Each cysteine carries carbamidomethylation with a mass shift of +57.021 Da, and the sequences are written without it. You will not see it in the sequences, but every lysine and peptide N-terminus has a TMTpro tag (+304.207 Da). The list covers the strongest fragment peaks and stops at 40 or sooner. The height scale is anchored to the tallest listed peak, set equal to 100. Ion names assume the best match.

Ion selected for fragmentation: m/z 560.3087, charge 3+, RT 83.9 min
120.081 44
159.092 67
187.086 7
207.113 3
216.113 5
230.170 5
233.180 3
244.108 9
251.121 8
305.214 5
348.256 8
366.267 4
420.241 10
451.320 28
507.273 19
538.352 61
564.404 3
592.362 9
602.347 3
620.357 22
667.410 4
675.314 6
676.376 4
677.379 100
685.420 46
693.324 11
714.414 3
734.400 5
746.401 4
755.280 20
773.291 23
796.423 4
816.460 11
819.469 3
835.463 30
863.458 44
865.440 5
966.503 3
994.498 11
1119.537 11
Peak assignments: 120.081 imm(F), 159.092 imm(W), 216.113 int(GW-CO), 244.108 int(GW), 305.214 intact tag, 420.241 b1, 451.320 y1, 507.273 b2, 538.352 y2, 592.362 a3, 602.347 b3-H2O, 620.357 b3, 667.410 y3-H2O, 677.379 b4, 685.420 y3, 816.460 y4, 835.463 a5, 863.458 b5, 966.503 a6, 994.498 b6
Top candidate: DSIGWMFSK 99%
PTMs: only the fixed ones
Share of listed intensity explained: 79%
Bond coverage: 8 of 8
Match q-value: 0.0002
Protein's organism: Rattus norvegicus
Observed mass: 1677.904 Da

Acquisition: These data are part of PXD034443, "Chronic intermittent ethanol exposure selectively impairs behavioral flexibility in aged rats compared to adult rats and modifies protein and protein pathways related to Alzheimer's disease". Species of origin: Rattus norvegicus. Sample details: material: hippocampus; time: aged (70 weeks old at start); tmt mix: ethanol gavage and water gavage rats; fraction: 16. The sample was digested using trypsin. Note that the instrument was Q Exactive HF.